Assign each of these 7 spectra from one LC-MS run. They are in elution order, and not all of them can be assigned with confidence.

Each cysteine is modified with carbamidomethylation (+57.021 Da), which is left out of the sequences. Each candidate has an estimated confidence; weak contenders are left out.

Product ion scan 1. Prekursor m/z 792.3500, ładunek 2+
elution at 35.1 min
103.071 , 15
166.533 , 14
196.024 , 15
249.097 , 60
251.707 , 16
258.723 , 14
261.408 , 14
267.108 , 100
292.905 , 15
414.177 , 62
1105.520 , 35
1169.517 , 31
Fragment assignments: 1169.517 y10 | 267.108 b2 | 414.177 b3 | 1105.520 y10-64 | 249.097 b2-18
Best hit: EHFPQAYSVDM(ox)SR selected as M+1
P(correct): 55%
Not ruled out: EHFP(ox)QAYSVDMSR selected as M+1 5%

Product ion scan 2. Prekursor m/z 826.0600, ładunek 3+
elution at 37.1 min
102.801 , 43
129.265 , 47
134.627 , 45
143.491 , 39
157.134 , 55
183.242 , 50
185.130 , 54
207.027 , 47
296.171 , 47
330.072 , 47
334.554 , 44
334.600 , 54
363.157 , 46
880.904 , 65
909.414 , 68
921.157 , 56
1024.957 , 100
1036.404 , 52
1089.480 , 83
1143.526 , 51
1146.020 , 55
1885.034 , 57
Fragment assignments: 880.904 y14^2 | 909.414 y15^2 | 1024.957 y17^2 | 1089.480 y18^2 | 1146.020 y19^2 | 185.130 b2 | 157.134 a2
Best hit: AILECAGQNVERECSQQAQQR selected as M+1
P(correct): 90%

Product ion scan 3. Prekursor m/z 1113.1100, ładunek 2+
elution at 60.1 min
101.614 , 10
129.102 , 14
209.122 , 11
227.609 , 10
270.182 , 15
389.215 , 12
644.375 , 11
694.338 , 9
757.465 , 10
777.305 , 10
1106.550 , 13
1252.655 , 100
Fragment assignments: 389.215 y3 | 1252.655 y11 | 270.182 b3 | 644.375 b6 | 757.465 b7 | 694.338 int PPEQEL
Best hit: IGVVFQISQPPEQELGINKQ selected as M+1
P(correct): 90%

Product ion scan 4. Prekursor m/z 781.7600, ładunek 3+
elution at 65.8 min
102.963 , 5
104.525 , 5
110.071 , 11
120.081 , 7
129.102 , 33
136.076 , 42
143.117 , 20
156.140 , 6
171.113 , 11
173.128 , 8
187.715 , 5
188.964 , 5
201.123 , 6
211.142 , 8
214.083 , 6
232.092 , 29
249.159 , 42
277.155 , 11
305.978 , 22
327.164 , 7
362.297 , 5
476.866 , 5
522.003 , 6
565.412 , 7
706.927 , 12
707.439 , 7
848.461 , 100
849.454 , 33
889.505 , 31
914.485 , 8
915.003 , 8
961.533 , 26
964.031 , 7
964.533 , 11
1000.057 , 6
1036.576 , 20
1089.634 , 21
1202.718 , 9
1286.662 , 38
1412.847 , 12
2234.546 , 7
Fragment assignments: 848.461 y8 | 961.533 y9 | 1089.634 y10 | 1202.718 y11 | 1412.847 y13 | 706.927 y13^2 | 914.485 y17^2 | 964.031 y18^2 | 232.092 b3 | 214.083 b3-18 | 327.164 b4-18 | 120.081 Imm-F | 964.533 y18^2 isotope
Best hit: SGSLAVDNADPILKIPFASLASR selected as M+1
P(correct): 40%
Not ruled out: SGSLAVDN(deam)ADPILKIPFASLASR 40%

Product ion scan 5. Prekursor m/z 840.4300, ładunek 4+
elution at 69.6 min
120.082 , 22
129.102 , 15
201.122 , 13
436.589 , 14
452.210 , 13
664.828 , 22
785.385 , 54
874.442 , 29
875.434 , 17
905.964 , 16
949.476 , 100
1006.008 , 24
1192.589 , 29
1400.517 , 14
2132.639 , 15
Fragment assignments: 785.385 y13^2 | 905.964 y15^2 | 949.476 y16^2 | 1006.008 y17^2 | 1192.589 y21^2 | 874.442 b8 | 664.828 b13-18^2 | 201.122 int VT | 120.082 Imm-F
Best hit: KSDVTETLVSGTQLSQLIEGLDRGTEYNFR selected as M+2
P(correct): 60%

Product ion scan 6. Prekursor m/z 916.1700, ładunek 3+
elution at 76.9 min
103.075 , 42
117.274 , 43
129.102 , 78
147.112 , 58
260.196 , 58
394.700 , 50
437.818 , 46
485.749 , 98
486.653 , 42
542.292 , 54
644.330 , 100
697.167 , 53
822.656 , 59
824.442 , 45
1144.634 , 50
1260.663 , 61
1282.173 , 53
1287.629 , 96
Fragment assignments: 147.112 y1 | 260.196 y2 | 1144.634 y21^2 | 394.700 b7^2 | 1287.629 b12 | 644.330 b12^2 | 129.102 y1-18 | 485.749 b9-18^2 | 542.292 b10-18^2
Best hit: RPFGCAVLSIADLLTGETKDDLILK selected as M+1
P(correct): 60%

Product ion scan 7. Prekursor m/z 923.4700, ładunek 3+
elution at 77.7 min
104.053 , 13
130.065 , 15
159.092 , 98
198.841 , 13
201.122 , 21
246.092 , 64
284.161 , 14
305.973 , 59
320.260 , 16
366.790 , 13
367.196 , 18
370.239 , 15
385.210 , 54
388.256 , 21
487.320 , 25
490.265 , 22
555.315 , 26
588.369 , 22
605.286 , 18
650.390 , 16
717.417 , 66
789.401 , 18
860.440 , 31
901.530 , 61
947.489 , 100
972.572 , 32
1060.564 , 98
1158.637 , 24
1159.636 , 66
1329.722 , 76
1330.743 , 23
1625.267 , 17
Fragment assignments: 388.256 y3 | 487.320 y4 | 588.369 y5 | 717.417 y6 | 901.530 y8 | 972.572 y9 | 1158.637 y10 | 246.092 b2 | 385.210 int AALE | 104.053 Imm-M | 159.092 Imm-W | 1159.636 y10 isotope
Best hit: MNLDLLQEHSDEAIWAALETVQLK selected as M+1
P(correct): 80%
Not ruled out: MNLDLLQ(deam)EHSDEAIWAALETVQLK 5%

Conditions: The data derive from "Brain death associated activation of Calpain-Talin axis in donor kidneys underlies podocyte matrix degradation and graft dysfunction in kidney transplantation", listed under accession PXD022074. This one is from Homo sapiens. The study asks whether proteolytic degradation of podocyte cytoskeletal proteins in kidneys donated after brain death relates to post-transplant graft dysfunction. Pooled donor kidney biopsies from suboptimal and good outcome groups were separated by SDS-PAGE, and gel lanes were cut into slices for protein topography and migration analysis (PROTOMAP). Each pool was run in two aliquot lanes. Sample details: run type: fraction series; material: kidney cortex biopsy, pooled; fraction: gel slice 05. Proteolytic enzyme: trypsin. Instrument used: Q Exactive HF.